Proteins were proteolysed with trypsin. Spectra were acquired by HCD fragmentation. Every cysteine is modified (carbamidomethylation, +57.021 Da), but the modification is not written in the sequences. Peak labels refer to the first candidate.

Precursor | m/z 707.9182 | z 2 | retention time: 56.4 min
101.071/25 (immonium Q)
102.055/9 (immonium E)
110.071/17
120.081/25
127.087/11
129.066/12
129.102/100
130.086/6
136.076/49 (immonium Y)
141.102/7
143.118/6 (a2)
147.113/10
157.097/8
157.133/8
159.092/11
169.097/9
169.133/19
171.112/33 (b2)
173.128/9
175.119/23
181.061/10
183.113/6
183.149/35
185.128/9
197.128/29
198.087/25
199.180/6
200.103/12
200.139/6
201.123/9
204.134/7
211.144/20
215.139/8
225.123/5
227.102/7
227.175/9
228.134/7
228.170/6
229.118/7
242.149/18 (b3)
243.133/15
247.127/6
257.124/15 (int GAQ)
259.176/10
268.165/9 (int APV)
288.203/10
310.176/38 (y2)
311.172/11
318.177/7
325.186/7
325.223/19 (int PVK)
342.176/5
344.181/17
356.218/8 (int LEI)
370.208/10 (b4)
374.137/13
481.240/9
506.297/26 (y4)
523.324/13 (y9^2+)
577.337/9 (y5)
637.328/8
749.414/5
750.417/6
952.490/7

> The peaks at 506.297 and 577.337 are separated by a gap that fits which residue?
Measured gap 71.040 versus residue mass 71.037: a match to alanine (A).

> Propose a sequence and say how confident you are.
{"LGAQLEILAPVKY": "99%"}

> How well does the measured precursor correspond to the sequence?
The deviation from the calculated m/z of 707.9189 is -0.9 ppm.

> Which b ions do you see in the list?
b2, b3 and b4.

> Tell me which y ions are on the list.
y2, y4, y5 and y9.